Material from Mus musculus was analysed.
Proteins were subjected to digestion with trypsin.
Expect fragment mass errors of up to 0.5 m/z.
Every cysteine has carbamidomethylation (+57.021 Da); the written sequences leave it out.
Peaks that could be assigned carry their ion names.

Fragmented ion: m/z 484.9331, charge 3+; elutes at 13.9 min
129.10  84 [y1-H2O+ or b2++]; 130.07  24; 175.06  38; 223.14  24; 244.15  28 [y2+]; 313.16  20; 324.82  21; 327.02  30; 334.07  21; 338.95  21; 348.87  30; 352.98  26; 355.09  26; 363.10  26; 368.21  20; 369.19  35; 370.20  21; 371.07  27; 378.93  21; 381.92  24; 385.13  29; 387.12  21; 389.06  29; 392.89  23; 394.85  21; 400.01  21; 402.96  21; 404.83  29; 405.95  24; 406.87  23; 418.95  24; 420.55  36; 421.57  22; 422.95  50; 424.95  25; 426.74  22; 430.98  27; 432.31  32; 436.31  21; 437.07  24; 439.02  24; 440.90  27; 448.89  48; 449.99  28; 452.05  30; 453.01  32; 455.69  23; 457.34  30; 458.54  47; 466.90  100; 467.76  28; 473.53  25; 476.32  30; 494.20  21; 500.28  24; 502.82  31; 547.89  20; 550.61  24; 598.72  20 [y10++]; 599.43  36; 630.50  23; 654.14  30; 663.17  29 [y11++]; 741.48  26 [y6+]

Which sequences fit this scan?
{"KKCGHTNNLRPK": "very strong"}

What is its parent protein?
Ubiquitin-ribosomal protein eL40 fusion protein (Uba52, P62984), residues 113 to 124; it is shared, with other genes numbering 1.

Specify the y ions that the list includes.
y2, y6, y10 and y11.